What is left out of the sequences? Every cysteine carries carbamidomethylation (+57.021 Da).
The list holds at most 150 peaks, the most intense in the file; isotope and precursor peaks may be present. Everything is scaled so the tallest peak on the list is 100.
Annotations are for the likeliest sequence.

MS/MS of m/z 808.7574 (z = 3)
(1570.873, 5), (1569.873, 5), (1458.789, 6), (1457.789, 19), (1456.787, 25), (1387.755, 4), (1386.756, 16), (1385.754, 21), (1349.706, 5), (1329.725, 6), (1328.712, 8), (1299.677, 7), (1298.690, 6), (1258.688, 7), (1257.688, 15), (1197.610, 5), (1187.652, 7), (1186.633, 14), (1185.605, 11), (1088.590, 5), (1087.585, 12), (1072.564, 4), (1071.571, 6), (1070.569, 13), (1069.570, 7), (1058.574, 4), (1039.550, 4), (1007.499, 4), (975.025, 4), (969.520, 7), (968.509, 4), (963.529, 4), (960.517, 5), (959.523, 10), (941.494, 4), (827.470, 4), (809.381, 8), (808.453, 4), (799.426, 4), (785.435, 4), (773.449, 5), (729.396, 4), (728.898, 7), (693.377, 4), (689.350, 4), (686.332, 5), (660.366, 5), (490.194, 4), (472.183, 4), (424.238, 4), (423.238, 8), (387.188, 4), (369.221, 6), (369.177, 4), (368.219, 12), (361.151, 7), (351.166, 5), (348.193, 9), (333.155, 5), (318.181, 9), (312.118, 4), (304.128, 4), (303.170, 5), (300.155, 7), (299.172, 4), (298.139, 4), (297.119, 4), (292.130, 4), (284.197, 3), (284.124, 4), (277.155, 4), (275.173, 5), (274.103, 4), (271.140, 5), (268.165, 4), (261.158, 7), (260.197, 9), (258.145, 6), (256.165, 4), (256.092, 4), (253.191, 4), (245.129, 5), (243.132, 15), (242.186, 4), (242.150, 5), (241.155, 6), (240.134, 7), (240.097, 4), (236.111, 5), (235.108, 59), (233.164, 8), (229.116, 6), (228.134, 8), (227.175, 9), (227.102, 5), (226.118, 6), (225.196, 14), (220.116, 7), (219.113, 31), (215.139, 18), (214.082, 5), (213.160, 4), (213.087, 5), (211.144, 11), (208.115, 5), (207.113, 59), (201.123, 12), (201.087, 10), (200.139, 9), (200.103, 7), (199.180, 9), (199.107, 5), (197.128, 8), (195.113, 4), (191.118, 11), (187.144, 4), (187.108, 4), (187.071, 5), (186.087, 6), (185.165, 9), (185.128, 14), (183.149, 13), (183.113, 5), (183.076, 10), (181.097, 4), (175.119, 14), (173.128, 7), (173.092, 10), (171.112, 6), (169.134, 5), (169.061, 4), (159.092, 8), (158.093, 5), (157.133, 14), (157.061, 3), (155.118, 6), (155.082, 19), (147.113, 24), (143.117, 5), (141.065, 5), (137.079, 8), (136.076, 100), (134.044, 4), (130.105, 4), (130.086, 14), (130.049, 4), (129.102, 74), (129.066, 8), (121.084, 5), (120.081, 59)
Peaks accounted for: imm F at 120.081, imm F isotope at 121.084, AG internal at 129.066, y1-H2O at 129.102, y1-NH3 at 130.086, y1-H2O isotope at 130.105, imm Y at 136.076, imm Y isotope at 137.079, AV-CO internal at 143.117, y1 at 147.113, AL-CO internal at 157.133, imm W at 159.092, EG-H2O internal at 169.061, AV internal at 171.112, AL internal at 185.128, EG internal at 187.071, AGA internal at 200.103, VQ-CO internal at 200.139, a2 at 207.113, a2 isotope at 208.115, LE-CO internal at 215.139, VQ internal at 228.134, FI-CO internal at 233.164, b2 at 235.108, b2 isotope at 236.111, IAG internal at 242.150, y2-H2O at 242.186, LE internal at 243.132, EGS-H2O internal at 256.092, y2 at 260.197, FI internal at 261.158, AGAA internal at 271.140, EGS internal at 274.103, AVQ internal at 299.172, LEG internal at 300.155, b3 at 348.193, LEGS internal at 387.188, y5 at 660.366, y12^2 at 693.377, y13^2 at 728.898, y13^2 isotope at 729.396, y6 at 773.449, y14^2 at 785.435, y7 at 959.523, y8-H2O at 1069.570, y8-NH3 at 1070.569, y8-NH3 isotope at 1071.571, y8 at 1087.585, y8 isotope at 1088.590, y10 at 1257.688, y10 isotope at 1258.688, y11 at 1328.712, y11 isotope at 1329.725, y12 at 1385.754, y12 isotope at 1386.756, y12 2nd isotope at 1387.755, y13 at 1456.787, y13 isotope at 1457.789, y13 2nd isotope at 1458.789, y14 at 1569.873, y14 isotope at 1570.873
Shortlist:
1. YALEGSSFIAGAAVQWLRDELK, 99%
Modifications: none; Chemical formula: C111H170N28O33; Calculated mass: 2423.2485 Da; Error: +0.8 ppm; Matched intensity: 59%; Backbone bonds with an ion: 13 of 21; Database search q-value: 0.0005; Organism: Treponema denticola; Observed mass: 2423.250 Da; Residues whose order the peaks leave open: Y1-A2, E4-F8, A13-V14, R18-E20

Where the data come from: The sample material stems from Treponema denticola ATCC 35405. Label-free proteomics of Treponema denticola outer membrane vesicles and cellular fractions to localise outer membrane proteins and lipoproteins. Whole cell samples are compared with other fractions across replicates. Experimental condition: strain: ATCC 35405. The protease used was trypsin. The mass spectrometer was Q Exactive.